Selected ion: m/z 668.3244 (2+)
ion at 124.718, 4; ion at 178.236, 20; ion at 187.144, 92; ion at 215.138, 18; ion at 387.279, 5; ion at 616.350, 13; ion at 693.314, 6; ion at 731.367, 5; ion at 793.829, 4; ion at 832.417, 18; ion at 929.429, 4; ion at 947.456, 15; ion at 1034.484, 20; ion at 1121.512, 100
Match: TISSDTDNDVIR
Estimated confidence: 99%
Modified residues: none
Molecular formula: C53H90N16O24
Calculated monoisotopic mass: 1334.6314 Da
Mass error: +2.1 ppm
Explained intensity: 88%
Bond coverage: 6 of 11
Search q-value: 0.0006
Protein: Uncharacterized protein (I4F81_006962, A0ACC3C373)
Protein positions: 204-215
Cleavage: one end was not made by the enzyme
Order taken from the database: T1-I2, N8-R12
Identified fragments:
ion at 124.718, 4 "?"; ion at 178.236, 20 "?"; ion at 187.144, 92 "a2"; ion at 215.138, 18 "b2"; ion at 387.279, 5 "?"; ion at 616.350, 13 "y5"; ion at 693.314, 6 "?"; ion at 731.367, 5 "y6"; ion at 793.829, 4 "?"; ion at 832.417, 18 "y7"; ion at 929.429, 4 "y8-H2O"; ion at 947.456, 15 "y8"; ion at 1034.484, 20 "y9"; ion at 1121.512, 100 "y10"

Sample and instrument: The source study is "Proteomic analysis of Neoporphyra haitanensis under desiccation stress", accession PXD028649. The sample comes from Pyropia haitanensis. Freeze-dried thalli lysed in SDT buffer, acetone-precipitated, trypsin-digested, desalted; peptides fractionated and analysed by nano-LC (Easy-nLC 1200, PepMap C18) MS/MS on an Orbitrap Fusion Lumos; label-free quantification. Digested with trypsin. Spectra from Orbitrap Fusion Lumos, fragmentation method HCD.